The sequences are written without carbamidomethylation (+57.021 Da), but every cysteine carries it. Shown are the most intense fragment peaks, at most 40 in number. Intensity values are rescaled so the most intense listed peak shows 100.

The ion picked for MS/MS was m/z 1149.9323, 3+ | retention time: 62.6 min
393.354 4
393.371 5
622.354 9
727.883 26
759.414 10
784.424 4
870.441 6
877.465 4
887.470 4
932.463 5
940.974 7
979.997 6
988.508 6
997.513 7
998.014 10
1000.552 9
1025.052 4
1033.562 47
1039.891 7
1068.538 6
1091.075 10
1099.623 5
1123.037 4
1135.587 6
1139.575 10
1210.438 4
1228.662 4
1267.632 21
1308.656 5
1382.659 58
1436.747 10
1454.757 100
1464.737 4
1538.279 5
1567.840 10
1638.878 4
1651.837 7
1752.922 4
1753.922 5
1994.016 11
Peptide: TNDRPSIGNLAGAN[+0.9840]SLLNALPEEVIQHTFNLK
Chance of being right: 90%
Mass error: -1.3 ppm
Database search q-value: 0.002
Stretches of unproven order: T1-D3, R4-L10, G12-A13, S15-L17, P21-E22, T28-K32
Fragment assignments: 1454.757: y12; 1382.659: b14; 1033.562: y18++; 727.883: y12++; 1267.632: b13; 1994.016: b20; 998.014: b20++ isotope; 1091.075: y19++; 759.414: y6; 1567.840: y13; 1139.575: b11; 1436.747: y12-H2O; 1000.552: y8; 622.354: y5; 940.974: b19++; 1039.891: y29+++; 997.513: b20++; 870.441: y7-NH3; 1068.538: b10; 988.508: b20-H2O++; 1099.623: y9; 1753.922: y15 isotope; 932.463: b19-NH3++; 1638.878: y14; 887.470: y7; 1228.662: y10; 784.424: y13++; 1752.922: y15; 1025.052: y18-NH3++

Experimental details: The digest was prepared with trypsin. Precursors were fragmented using CID; instrument: LTQ Orbitrap.